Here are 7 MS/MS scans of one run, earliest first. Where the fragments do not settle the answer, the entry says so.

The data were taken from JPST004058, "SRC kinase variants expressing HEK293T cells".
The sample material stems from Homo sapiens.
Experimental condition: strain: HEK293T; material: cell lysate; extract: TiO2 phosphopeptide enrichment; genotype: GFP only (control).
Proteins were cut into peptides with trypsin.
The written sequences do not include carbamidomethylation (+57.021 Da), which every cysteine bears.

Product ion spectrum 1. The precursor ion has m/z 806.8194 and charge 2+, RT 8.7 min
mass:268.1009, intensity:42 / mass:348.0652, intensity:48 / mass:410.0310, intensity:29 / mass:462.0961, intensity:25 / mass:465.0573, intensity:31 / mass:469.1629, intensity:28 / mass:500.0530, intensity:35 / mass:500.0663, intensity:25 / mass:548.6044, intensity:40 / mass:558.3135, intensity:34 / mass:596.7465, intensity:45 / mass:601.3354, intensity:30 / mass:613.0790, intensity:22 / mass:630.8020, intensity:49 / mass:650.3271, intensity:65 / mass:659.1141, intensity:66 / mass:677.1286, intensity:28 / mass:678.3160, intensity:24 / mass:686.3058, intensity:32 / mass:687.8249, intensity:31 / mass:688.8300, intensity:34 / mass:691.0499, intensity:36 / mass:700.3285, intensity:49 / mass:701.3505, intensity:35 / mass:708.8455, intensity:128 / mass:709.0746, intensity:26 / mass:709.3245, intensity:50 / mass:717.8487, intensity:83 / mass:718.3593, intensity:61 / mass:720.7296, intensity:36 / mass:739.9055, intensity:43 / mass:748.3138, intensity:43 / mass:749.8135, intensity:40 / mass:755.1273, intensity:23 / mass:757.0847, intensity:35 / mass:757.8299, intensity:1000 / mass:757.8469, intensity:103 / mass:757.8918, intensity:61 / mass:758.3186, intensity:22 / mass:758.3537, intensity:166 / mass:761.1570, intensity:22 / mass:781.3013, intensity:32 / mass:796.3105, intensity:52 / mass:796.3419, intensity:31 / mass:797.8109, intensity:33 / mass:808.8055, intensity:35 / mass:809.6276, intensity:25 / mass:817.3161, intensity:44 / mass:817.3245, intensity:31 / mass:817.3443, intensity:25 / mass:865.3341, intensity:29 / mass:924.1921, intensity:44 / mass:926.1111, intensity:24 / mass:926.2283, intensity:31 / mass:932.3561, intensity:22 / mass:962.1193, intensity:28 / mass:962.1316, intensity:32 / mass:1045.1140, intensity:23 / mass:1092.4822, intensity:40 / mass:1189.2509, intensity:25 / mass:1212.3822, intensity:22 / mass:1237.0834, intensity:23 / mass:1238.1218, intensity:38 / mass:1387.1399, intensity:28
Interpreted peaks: 650.3271 -> y5+, 686.3058 -> y11-NH3++, 757.8299 -> precursor-H3PO4++, 796.3105 -> b7+, 797.8109 -> precursor-H2O++, 817.3245 -> y6+, 865.3341 -> b8-H3PO4+, 932.3561 -> y7+
ID: S(ph)GSRGRDS(ph)PYQSR (tentative); or SGS(ph)RGRDS(ph)PYQSR (tentative)
Source protein: Serine/arginine-rich splicing factor 9 (SRSF9, Q13242)
Organism: Homo sapiens

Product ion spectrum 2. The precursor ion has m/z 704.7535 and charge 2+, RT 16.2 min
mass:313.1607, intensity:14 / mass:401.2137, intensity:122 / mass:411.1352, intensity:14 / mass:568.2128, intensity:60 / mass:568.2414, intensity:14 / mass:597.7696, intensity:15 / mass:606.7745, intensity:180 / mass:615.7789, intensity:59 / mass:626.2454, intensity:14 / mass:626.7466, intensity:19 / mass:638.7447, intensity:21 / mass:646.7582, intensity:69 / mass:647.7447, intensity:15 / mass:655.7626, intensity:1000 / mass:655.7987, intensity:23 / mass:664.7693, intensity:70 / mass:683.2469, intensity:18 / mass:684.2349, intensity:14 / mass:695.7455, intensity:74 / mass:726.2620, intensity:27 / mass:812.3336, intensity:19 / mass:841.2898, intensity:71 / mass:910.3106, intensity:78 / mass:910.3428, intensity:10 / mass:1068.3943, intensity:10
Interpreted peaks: 313.1607 -> b3-H3PO4+, 401.2137 -> y3+, 411.1352 -> b3+, 568.2128 -> y4+, 655.7626 -> precursor-H3PO4++, 683.2469 -> y5+, 695.7455 -> precursor-H2O++, 726.2620 -> b5+, 841.2898 -> b6+, 910.3106 -> b7-H3PO4+
ID: S(ph)RSWEDS(ph)PER (tentative); or SRS(ph)WEDS(ph)PER (tentative)
Source protein: Tight junction protein 2 (TJP2, Q9UDY2)
Organism: Homo sapiens

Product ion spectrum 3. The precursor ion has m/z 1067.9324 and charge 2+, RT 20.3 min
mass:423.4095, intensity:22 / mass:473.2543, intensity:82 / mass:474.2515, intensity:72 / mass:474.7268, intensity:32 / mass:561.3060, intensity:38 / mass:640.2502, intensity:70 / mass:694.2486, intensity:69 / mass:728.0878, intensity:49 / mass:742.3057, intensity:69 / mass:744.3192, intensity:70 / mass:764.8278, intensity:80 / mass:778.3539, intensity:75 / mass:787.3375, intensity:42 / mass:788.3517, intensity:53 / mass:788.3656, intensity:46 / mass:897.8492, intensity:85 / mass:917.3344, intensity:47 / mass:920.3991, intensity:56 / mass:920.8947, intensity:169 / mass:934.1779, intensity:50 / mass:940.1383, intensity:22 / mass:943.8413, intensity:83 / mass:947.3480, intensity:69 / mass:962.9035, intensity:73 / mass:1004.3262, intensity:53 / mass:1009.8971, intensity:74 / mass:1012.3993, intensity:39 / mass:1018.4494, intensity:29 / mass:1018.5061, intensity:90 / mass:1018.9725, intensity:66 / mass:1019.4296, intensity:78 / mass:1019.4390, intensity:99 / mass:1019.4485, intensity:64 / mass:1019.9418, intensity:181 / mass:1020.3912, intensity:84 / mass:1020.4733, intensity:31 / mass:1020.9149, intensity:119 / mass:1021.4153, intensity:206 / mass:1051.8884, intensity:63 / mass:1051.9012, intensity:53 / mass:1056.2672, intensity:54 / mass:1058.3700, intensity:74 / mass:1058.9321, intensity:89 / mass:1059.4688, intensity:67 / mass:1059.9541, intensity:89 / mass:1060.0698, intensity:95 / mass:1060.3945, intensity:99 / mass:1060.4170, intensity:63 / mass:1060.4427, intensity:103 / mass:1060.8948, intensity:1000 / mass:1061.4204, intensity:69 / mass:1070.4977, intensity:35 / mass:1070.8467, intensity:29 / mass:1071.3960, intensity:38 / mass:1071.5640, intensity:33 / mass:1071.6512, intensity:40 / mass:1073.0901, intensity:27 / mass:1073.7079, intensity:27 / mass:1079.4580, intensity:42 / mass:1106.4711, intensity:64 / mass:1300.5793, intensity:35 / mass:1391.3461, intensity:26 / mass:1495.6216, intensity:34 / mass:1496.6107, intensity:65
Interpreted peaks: 473.2543 -> b4+, 561.3060 -> y5+, 640.2502 -> b5+, 742.3057 -> y6+, 787.3375 -> b14-H3PO4++, 1058.3700 -> y9-NH3+, 1058.9321 -> precursor-H2O++, 1060.4427 -> b9+, 1106.4711 -> y10-H3PO4+, 1300.5793 -> y12-H3PO4+, 1495.6216 -> y13+
ID: IACKS(ph)PPPESMDT(ph)PTSTR (fair); or IACKS(ph)PPPESMDTPTS(ph)TR (speculative)

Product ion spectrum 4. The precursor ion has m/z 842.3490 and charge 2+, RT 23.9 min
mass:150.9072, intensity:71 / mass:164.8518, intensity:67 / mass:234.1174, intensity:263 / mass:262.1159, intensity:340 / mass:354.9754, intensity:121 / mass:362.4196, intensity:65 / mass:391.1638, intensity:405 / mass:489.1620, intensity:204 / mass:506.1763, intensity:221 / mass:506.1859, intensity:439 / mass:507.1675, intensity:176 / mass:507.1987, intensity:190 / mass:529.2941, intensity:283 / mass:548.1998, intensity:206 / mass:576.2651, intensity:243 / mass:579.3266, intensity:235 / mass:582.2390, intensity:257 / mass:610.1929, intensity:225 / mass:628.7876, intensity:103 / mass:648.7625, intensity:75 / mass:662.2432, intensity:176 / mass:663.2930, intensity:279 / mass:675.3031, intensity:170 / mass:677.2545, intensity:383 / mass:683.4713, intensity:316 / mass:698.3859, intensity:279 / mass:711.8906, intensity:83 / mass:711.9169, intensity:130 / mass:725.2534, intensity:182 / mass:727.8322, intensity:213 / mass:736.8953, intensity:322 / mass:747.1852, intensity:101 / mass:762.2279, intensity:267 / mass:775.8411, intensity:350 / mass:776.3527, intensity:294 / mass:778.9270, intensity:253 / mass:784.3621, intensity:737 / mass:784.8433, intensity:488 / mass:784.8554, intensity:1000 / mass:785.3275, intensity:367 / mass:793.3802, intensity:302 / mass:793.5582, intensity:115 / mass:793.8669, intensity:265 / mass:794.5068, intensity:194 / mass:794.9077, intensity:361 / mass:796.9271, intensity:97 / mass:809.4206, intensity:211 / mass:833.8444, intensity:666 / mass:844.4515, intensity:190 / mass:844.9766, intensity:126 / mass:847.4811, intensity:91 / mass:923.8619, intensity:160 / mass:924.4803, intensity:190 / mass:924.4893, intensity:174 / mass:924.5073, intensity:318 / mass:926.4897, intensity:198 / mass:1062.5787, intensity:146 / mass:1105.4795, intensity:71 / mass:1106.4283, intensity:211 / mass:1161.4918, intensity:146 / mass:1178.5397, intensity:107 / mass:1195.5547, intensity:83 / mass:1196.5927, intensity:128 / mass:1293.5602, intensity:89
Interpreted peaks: 262.1159 -> b2+, 391.1638 -> b3+, 489.1620 -> b4-NH3+, 506.1859 -> b4+, 579.3266 -> y5-H2O+, 662.2432 -> b6-H3PO4+, 698.3859 -> y6+, 785.3275 -> y13++, 809.4206 -> y7-H2O+, 833.8444 -> precursor-NH3++, 924.4803 -> y8+, 1161.4918 -> y10-NH3+, 1195.5547 -> y11-H3PO4+, 1293.5602 -> y11+
ID: NFEDSS(ph)PETLEAHK (fair); or NFEDS(ph)SPETLEAHK (speculative)
Source protein: Importin-11 (IPO11, Q9UI26)
Organism: Homo sapiens

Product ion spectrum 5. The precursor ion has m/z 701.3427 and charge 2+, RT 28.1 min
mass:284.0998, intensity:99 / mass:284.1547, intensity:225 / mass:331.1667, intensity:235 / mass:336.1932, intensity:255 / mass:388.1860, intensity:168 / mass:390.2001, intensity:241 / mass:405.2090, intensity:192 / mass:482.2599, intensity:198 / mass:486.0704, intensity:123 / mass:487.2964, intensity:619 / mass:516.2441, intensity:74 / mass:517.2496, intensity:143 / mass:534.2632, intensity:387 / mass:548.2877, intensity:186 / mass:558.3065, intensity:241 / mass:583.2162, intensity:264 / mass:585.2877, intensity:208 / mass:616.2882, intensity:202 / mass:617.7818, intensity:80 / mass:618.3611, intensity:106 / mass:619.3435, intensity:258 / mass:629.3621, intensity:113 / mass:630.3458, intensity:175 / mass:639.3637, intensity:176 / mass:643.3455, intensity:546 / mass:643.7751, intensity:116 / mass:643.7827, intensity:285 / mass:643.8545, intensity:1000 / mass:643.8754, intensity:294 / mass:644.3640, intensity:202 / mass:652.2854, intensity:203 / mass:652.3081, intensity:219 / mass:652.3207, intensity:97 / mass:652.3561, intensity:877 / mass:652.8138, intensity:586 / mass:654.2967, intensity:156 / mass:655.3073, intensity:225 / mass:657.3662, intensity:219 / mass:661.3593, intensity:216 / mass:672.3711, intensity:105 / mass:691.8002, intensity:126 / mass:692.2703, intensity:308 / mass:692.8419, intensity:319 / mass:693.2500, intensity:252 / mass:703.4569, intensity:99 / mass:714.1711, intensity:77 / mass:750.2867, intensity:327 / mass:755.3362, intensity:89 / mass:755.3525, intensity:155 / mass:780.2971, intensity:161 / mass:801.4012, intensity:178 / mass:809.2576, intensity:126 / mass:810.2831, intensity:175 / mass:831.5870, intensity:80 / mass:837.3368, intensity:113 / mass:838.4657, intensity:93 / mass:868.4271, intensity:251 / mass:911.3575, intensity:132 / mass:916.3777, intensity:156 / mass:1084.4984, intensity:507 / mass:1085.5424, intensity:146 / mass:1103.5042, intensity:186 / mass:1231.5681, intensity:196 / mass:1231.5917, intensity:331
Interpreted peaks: 405.2090 -> b4+, 487.2964 -> y4+, 516.2441 -> b5-H2O+, 534.2632 -> b5+, 616.2882 -> y10++, 652.3561 -> precursor-H3PO4++, 654.2967 -> y5+, 657.3662 -> y6-H3PO4+, 755.3525 -> y6+, 868.4271 -> y7+, 1084.4984 -> y9+, 1231.5681 -> y10+
ID: VAFSEITS(ph)PSKR (firm)
Elemental formula: C58H97N16O22P
Bonds covered: 7 of 11
Source protein: Origin recognition complex subunit 1 (ORC1, Q13415)
Organism: Homo sapiens

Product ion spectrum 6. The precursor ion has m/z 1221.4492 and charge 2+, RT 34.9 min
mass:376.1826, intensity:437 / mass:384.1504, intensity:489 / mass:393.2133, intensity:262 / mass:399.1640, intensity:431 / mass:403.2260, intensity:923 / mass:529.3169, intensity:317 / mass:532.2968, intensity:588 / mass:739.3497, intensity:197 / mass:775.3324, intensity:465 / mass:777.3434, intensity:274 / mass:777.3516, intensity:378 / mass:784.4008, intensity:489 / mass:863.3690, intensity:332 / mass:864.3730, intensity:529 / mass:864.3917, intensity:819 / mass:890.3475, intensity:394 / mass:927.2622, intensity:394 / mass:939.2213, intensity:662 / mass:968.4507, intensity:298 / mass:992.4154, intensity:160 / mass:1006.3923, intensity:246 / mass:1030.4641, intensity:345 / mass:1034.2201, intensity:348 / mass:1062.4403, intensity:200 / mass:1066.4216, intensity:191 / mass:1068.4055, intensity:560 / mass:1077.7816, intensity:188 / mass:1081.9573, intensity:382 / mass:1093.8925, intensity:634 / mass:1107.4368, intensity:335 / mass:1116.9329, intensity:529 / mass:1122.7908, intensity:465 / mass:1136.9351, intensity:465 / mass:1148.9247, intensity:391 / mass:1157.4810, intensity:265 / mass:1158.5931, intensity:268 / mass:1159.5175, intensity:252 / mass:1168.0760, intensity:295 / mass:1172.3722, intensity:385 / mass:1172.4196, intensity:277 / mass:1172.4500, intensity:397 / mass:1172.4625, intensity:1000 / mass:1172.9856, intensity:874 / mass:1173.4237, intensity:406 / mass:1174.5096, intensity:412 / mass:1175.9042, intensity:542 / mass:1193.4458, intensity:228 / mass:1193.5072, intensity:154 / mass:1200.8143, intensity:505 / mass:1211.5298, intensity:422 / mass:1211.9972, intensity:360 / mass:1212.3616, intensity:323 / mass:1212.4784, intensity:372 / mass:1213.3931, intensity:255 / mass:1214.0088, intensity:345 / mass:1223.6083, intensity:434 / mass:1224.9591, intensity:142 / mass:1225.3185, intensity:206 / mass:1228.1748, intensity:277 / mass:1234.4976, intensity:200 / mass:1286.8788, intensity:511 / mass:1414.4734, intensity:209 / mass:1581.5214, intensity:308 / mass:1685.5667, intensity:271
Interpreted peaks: 384.1504 -> b3+, 403.2260 -> y3+, 775.3324 -> b6+, 863.3690 -> y7+, 890.3475 -> b7+, 992.4154 -> y8+, 1107.4368 -> y9+, 1172.3722 -> b9+, 1172.4500 -> precursor-H3PO4++
ID: GYYYDLDDS(ph)YDESDEEEVR (good)
Elemental formula: C101H137N22O47P
Bonds covered: 8 of 18
Source protein: Genetic suppressor element 1 (GSE1, Q14687)
Organism: Homo sapiens

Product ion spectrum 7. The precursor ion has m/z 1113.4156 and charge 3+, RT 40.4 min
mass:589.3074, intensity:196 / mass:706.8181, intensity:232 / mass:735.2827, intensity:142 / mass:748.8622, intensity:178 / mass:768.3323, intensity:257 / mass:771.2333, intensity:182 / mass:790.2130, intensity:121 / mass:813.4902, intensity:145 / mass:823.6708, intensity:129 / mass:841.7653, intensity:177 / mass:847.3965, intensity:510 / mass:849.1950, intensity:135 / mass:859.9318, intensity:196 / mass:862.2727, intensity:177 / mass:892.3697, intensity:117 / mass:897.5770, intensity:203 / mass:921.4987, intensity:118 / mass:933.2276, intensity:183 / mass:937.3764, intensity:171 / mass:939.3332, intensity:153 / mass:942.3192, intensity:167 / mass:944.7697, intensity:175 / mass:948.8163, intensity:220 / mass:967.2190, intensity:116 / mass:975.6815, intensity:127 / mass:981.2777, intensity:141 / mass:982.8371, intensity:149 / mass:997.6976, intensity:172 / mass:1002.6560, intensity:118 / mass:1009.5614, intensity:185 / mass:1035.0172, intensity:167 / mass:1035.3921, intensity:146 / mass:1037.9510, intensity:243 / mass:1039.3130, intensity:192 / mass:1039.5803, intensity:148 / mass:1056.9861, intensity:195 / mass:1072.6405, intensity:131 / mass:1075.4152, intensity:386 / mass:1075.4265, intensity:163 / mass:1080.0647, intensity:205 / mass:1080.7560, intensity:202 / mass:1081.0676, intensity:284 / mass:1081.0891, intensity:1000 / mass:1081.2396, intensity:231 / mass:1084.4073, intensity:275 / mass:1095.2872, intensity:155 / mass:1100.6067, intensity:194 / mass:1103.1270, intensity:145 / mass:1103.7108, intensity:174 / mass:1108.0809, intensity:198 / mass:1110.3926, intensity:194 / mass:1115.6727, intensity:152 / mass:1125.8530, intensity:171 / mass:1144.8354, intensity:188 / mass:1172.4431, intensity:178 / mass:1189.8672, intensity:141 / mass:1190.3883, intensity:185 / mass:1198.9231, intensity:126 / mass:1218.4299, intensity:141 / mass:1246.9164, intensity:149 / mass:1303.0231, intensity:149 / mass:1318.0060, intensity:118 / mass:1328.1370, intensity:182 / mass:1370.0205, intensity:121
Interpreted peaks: no assignments
ID: unidentified